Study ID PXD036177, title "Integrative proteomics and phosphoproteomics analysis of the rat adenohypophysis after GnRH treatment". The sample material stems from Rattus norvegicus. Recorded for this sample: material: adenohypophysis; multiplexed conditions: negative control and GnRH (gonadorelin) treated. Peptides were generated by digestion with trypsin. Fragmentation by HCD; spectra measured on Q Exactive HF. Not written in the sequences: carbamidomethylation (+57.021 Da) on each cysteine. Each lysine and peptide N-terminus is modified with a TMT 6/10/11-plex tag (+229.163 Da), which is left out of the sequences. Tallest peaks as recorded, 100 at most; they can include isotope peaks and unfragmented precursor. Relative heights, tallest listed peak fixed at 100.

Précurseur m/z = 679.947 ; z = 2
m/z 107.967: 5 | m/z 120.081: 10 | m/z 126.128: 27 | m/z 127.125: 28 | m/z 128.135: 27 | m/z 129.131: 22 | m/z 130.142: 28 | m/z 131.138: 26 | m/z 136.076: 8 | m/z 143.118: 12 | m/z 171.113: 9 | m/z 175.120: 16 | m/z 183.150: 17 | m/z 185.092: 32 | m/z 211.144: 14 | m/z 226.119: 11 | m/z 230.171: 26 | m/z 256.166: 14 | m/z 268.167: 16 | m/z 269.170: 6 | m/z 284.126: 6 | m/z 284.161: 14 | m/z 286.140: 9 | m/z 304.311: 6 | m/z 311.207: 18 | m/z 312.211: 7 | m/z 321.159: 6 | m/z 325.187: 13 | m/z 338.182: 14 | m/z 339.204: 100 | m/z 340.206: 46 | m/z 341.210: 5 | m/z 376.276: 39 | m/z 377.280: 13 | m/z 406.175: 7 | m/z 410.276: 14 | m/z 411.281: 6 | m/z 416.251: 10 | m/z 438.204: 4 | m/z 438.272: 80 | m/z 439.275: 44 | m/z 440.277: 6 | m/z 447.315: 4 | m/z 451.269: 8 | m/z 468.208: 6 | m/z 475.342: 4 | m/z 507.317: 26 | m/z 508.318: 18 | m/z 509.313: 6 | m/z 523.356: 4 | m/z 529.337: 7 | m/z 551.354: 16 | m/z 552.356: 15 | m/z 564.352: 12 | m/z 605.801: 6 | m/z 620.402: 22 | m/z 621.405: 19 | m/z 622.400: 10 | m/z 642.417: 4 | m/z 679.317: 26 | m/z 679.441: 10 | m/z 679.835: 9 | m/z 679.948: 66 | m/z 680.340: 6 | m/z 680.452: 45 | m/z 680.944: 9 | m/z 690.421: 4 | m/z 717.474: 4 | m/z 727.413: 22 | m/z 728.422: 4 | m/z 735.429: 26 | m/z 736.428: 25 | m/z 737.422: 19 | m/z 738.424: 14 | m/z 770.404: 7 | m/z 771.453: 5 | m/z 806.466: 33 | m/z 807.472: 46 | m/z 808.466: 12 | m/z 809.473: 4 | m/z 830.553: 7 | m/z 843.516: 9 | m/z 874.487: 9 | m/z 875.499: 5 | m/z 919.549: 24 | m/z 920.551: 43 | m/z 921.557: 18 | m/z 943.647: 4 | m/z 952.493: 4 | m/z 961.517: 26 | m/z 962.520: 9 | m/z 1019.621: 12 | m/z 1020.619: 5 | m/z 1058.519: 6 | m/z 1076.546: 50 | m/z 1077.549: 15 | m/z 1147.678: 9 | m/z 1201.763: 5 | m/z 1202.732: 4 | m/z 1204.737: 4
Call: WLIELVK
Confidence: probable, 90%
PTMs: only the fixed ones
Molecular formula: C61[13C]8H113N11[15N]2O14
Theoretical neutral mass: 1357.8739 Da
Bond coverage: 6 of 6
Protein's organism: Rattus norvegicus
Observed mass: 1357.879 Da
Assigned peaks:
126.128 → reporter ion
127.125 → reporter ion
128.135 → reporter ion
129.131 → reporter ion
130.142 → reporter ion
131.138 → reporter ion
230.171 → tag ion
376.276 → y1
377.280 → y1 isotope
416.251 → b1
475.342 → y2
529.337 → b2
642.417 → b3
679.948 → prec++
680.452 → prec++ isotope
717.474 → y4
771.453 → b4
830.553 → y5
943.647 → y6